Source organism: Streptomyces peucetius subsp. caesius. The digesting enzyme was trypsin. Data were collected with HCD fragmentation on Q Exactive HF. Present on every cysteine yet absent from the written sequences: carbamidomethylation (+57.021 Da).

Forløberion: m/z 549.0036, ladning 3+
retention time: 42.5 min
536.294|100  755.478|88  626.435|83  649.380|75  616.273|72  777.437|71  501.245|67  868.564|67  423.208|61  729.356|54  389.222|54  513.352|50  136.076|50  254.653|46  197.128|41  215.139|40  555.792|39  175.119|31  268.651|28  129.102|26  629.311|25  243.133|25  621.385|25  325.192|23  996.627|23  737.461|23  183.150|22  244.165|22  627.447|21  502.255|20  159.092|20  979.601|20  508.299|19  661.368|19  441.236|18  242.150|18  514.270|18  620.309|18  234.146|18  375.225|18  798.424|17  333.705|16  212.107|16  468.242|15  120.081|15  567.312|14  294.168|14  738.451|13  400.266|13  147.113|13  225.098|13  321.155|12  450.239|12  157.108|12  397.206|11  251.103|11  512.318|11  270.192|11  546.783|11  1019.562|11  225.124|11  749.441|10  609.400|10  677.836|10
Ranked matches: {"RHEILQLELLRPK": "99%"}
Mods: none
Monoisotopic mass: 1643.9835 Da
Matched intensity: 58%
Measured neutral mass: 1643.989 Da
Residues the ladder does not order: R1-H2
Labelled peaks:
  147.113 y1 +K
  244.165 y2 +P
  400.266 y3 +R
  513.352 y4 +L
  626.435 y5 +L
  755.478 y6 +E
  868.564 y7 +L
  996.627 y8 +Q
  294.168 b2 +RH
  423.208 b3 +E
  212.107 b3^2
  536.294 b4 +I
  268.651 b4^2
  649.380 b5 +L
  325.192 b5^2
  777.437 b6 +Q
  389.222 b6^2
  1019.562 b8 +LE
  129.102 y1-H2O
  609.400 y5-NH3
  737.461 y6-H2O
  738.451 y6-NH3
  979.601 y8-NH3
  508.299 a4
  621.385 a5
  749.441 a6
  215.139 internal EI-CO
  225.124 internal EI-H2O
  242.150 internal LQ
  243.133 internal EI
  270.192 internal LR
  512.318 internal ELLR